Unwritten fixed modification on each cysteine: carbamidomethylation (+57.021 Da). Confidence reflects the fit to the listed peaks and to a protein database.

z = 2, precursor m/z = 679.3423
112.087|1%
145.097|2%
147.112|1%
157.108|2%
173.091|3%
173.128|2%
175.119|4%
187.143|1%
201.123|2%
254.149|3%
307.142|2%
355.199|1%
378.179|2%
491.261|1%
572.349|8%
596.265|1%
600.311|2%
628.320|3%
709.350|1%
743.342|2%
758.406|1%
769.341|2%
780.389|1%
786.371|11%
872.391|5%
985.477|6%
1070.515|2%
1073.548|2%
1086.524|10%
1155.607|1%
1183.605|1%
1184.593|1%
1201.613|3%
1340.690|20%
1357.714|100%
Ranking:
1. ATVTLEDHLACK (99%)
Elemental formula: C57H96N16O20S | Theoretical neutral mass: 1356.6708 Da | Mass error: -0.5 ppm | Share of listed intensity explained: 19% | Organism: Homo sapiens | Order not fixed by the main ion series: A1-T2
Matched peaks:
y1: 147.112
y2: 307.142
y3: 378.179
y4: 491.261
y5: 628.320
y6: 743.342
y7: 872.391
y8: 985.477
y9: 1086.524
b2: 173.091
b3-H2O: 254.149
b4-H2O: 355.199
a2: 145.097

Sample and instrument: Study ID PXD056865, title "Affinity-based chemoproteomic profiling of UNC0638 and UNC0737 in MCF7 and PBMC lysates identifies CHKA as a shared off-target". This sample is of Homo sapiens origin. The sample: strain: peripheral blood mononuclear cells; material: whole cell lysate; extract: affinity pull-down on immobilised UNC0965 (biotinylated UNC0638). enzyme=trypsin. Spectra were acquired on Q Exactive. The peak lists were processed by MaxQuant, which moves fragments of known charge to their 1+ m/z.